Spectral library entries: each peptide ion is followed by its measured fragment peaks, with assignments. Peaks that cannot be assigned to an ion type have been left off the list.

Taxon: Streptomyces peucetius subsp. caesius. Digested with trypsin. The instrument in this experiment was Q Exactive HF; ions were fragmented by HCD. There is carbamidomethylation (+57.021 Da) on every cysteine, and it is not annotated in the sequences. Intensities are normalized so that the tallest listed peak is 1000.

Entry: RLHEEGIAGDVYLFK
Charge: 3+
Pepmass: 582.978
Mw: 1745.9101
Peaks
#1 (1078.531, 97) "b10"
#2 (912.479, 301) "y8"
#3 (841.447, 265) "y7"
#4 (835.439, 158) "b7"
#5 (807.448, 198) "a7"
#6 (722.359, 1000) "b6"
#7 (694.363, 119) "a6"
#8 (669.393, 141) "y5"
#9 (665.336, 168) "b5"
#10 (570.326, 212) "y4"
#11 (539.768, 236) "b10++"
#12 (536.293, 138) "b4"
#13 (418.224, 99) "b7++"
#14 (407.255, 617) "b3"
#15 (379.256, 122) "a3"
#16 (361.683, 863) "b6++"
#17 (352.678, 115) "b6-H2O++"
#18 (333.174, 262) "b5++"
#19 (316.114, 92) "EEG internal"
#20 (298.104, 94) "EEG-H2O internal"
#21 (294.181, 357) "y2"
#22 (272.124, 149) "GDV internal"
#23 (270.192, 135) "b2"
#24 (268.651, 321) "b4++"
#25 (244.093, 95) "AGD internal"
#26 (204.131, 94) "b3++"
#27 (147.113, 278) "y1"
#28 (136.076, 465) "imm Y"
#29 (130.087, 203) "y1-NH3"
#30 (129.103, 496) "y1-H2O"
Confidence: secure

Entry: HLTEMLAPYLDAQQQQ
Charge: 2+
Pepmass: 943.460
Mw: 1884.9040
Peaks
#1 (1355.664, 157) "b12"
#2 (1284.605, 105) "b11"
#3 (1169.591, 98) "b10"
#4 (1090.522, 232) "y9"
#5 (1073.488, 117) "y9-NH3"
#6 (1056.514, 218) "b9"
#7 (796.404, 1000) "b7"
#8 (778.394, 212) "b7-H2O"
#9 (768.408, 222) "a7"
#10 (725.367, 431) "b6"
#11 (707.351, 99) "b6-H2O"
#12 (697.366, 174) "a6"
#13 (688.328, 155) "PYLDAQ internal"
#14 (612.281, 364) "b5"
#15 (584.281, 110) "a5"
#16 (560.272, 172) "PYLDA internal"
#17 (514.232, 98) "y4-NH3"
#18 (489.234, 401) "PYLD internal"
#19 (481.238, 135) "b4"
#20 (463.229, 94) "b4-H2O"
#21 (386.170, 168) "y3-NH3"
#22 (385.182, 319) "y3-H2O"
#23 (352.196, 87) "b3"
#24 (315.130, 98) "DAQ internal"
#25 (275.134, 165) "y2"
#26 (261.123, 166) "PY internal"
#27 (258.107, 478) "y2-NH3"
#28 (257.124, 702) "y2-H2O"
#29 (251.151, 558) "b2"
#30 (233.128, 148) "PY-CO internal"
#31 (223.156, 230) "a2"
#32 (200.103, 94) "AQ internal"
#33 (169.096, 104) "AP internal"
#34 (147.077, 369) "y1"
#35 (136.076, 130) "imm Y"
#36 (130.050, 192) "y1-NH3"
Confidence: secure